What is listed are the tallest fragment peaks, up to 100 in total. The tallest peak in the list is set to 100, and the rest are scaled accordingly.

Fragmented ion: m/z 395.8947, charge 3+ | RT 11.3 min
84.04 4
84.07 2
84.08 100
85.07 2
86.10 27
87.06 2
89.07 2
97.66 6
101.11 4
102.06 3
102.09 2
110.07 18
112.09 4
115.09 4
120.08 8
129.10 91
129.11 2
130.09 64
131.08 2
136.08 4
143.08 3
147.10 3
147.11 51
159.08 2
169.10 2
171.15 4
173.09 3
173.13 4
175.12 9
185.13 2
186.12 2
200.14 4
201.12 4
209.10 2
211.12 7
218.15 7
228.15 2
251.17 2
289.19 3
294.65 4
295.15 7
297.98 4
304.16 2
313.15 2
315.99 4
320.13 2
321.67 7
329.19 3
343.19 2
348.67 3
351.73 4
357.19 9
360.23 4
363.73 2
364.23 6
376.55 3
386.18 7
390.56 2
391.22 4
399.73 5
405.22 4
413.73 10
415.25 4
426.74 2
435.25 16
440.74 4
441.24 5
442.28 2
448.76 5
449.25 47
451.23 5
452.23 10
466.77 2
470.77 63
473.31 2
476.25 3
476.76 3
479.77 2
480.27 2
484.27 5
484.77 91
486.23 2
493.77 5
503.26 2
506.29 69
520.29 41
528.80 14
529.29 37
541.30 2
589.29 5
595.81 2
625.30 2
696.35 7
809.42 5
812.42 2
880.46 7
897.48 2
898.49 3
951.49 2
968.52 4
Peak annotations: 147.11 [y1 +K], 218.15 [y2 +A], 289.19 [y3 +A], 360.23 [y4 +A], 473.31 [y5 +L], 415.25 [y8++ +ERA], 479.77 [y9++ +E], 228.15 [b2 +AR], 357.19 [b3 +E], 486.23 [b4 +E], 321.67 [b5++ +R], 413.73 [b7++ +AL], 897.48 [b8 +A], 449.25 [b8++], 968.52 [b9 +A], 484.77 [b9++], 520.29 [b10++ +A], 129.10 [y1-H2O], 130.09 [y1-NH3], 200.14 [y2-H2O], 201.12 [y2-NH3], 470.77 [y9-H2O++], 211.12 [b2-NH3], 625.30 [b5-NH3], 313.15 [b5-NH3++], 696.35 [b6-NH3], 348.67 [b6-NH3++], 809.42 [b7-NH3], 405.22 [b7-NH3++], 880.46 [b8-NH3], 440.74 [b8-NH3++], 951.49 [b9-NH3], 476.25 [b9-NH3++], 329.19 [a3], 115.09 [internal AA-CO], 143.08 [internal AA], 185.13 [internal AL], 84.04 [imm(E-H2O)], 84.08 [imm(K-NH3)], 86.10 [imm(L/I)], 101.11 [imm(K)], 102.06 [imm(E)], 112.09 [imm(R-NH3)], 480.27 [y9++ 13C]
Sequence: AREERALAAAK (prob. 0.99)
PTMs: none; Calculated mass: 1184.6626 Da; Share of listed intensity explained: 68%; Backbone bonds with an ion: 9 of 10; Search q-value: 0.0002; Precursor neutral mass: 1184.662 Da; Order not shown by the fragments: A1-R2

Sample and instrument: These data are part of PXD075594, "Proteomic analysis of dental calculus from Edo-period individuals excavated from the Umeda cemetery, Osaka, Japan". Recorded for this sample: organism: Homo sapiens; material: dental calculus (archaeological). The peptides come from proteins digested with trypsin. Measured on Q Exactive Plus (HCD).